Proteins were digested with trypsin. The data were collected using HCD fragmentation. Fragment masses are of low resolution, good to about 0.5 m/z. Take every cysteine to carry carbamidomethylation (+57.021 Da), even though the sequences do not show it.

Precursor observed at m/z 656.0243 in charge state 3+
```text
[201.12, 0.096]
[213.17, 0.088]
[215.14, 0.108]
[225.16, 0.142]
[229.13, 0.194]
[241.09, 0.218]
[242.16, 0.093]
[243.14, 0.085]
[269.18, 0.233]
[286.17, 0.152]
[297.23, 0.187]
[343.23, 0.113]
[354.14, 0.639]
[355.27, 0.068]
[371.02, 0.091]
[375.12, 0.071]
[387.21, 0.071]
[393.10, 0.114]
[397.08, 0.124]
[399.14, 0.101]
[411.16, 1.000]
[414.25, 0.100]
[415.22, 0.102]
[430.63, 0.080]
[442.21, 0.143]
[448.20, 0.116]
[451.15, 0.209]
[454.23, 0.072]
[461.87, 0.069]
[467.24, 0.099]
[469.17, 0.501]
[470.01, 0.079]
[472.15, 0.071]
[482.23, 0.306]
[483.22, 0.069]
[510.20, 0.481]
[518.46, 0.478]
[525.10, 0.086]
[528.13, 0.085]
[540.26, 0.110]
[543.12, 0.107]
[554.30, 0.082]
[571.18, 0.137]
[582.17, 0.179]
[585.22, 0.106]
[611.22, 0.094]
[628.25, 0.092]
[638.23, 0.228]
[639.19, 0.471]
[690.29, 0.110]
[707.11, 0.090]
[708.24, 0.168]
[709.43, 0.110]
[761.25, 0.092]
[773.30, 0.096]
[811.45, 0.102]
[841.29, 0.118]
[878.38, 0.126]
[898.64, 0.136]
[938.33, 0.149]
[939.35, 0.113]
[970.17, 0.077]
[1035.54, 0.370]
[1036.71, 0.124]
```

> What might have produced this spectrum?
AVAPLHTIQPPYNLFER (confident, 99%)

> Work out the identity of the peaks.
mz,ion
451.15,y3
841.29,y6
938.33,y7
1035.54,y8
518.46,y8++
582.17,y9++
639.19,y10++
898.64,y15++
690.29,b7
571.18,b6-H2O
286.17,y2-H2O or b6-H2O++
939.35,y7 13C
1036.71,y8 13C

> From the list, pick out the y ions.
y3, y6, y7, y8, y9, y10 and y15.